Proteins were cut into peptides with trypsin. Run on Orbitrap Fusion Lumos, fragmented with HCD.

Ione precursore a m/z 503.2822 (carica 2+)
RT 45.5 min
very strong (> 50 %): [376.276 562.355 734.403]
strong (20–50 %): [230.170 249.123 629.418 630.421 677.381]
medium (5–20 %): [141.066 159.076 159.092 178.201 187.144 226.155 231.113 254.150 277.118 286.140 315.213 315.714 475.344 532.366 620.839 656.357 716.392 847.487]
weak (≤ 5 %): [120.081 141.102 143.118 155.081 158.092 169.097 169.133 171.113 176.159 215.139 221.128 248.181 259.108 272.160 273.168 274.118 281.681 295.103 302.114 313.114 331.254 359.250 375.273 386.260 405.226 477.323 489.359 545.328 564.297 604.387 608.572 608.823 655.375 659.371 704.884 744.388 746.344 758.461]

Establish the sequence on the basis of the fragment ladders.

Precursor m/z 503.2822, charge 2+, neutral mass 1004.550 Da.

The y series goes from the C-terminus, and its starting value is water plus a proton (19.018):
y1 376.276: +357.258 = K(+229.16)
y2 562.355: +186.079 = W
y3 677.381: +115.026 = D
y4 734.403: +57.022 = G
Last y -> MH+ (whole peptide): 271.15 = a gap of unknown composition

b fragments, read from the N-terminus, starting with one proton (1.007):
b2 171.113: +170.106 = possibly A + V, or G + L/I
b3 272.160: +101.047 = T

Combined: [170.106]TGDWK(tmt). These steps give only the mass of each gap.

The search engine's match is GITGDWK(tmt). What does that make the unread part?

Gap 170.106 -> GI (170.106)
The peptide's calculated mass is 1004.549 Da.

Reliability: 95%
Identified fragments:
141.066 → int(TG-H2O)
143.118 → a2
159.076 → int(TG)
159.092 → imm W
171.113 → b2
187.144 → int(IT-CO)
215.139 → int(IT)
230.170 → whole tag
254.150 → b3-H2O
272.160 → b3
274.118 → int(DW-CO)
302.114 → int(DW)
359.250 → y1-NH3
376.276 → y1
545.328 → y2-NH3
562.355 → y2
659.371 → y3-H2O
677.381 → y3
716.392 → y4-H2O
734.403 → y4